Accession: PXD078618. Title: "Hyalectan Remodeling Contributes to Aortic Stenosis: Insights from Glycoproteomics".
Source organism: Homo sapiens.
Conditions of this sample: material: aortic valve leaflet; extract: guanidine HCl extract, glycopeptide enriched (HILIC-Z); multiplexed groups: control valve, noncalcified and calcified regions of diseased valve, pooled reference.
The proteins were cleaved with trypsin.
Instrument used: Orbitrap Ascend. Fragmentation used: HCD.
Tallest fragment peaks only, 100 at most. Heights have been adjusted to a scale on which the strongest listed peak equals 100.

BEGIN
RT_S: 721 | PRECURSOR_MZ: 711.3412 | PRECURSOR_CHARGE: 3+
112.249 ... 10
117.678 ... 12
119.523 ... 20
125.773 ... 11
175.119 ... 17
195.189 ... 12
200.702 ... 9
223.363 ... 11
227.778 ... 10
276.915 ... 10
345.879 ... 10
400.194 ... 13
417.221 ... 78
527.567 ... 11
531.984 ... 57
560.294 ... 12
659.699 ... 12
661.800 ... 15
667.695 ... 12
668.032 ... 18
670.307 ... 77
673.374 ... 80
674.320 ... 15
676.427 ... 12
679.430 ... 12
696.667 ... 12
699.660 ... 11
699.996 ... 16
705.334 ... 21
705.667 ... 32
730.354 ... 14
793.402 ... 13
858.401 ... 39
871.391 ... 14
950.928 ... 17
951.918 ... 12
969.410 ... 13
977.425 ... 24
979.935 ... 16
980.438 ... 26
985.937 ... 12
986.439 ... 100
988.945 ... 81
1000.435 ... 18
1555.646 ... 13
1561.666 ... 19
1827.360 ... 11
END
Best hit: (+304.21)-SQGTDNHREEAADNQR (90%)
PTMs: a TMTpro tag on the N-terminus | Chemical formula: C77[13C]7H135N29[15N]2O34 | Calculated monoisotopic mass: 2130.9963 Da | Share of listed intensity explained: 30% | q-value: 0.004 | From protein: Coiled-coil domain-containing protein 8 (CCDC8, Q9H0W5) | Location: 377-392 | Organism: Homo sapiens | Measured neutral mass: 2131.002 Da | Order not shown by the fragments: S1-D5, N6-E10, A11-D13, N14-Q15
Annotation: 417.22 [y3+] | 670.31 [y11++] | 858.40 [b13++] | 705.67 [precursor-NH3+++] | 705.33 [precursor-H2O+++] | 175.12 [y1+] | 661.80 [y11-NH3++] | 674.32 [y6+] | 793.40 [b5+] | 400.19 [y3-NH3+] | 560.29 [b3-NH3+]